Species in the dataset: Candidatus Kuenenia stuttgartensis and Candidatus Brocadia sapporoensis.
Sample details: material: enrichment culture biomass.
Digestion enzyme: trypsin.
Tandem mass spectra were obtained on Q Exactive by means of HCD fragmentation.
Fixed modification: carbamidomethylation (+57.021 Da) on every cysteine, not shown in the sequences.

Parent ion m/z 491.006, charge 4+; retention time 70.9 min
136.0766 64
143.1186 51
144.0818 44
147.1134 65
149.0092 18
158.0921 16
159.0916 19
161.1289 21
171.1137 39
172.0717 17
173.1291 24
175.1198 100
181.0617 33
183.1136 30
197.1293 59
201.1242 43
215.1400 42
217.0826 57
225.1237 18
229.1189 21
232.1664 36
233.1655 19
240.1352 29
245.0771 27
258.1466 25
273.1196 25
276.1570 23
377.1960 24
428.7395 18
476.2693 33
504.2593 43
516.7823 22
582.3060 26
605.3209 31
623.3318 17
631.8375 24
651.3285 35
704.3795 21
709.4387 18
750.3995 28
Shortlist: unidentified
Precursor neutral mass: 1959.995 Da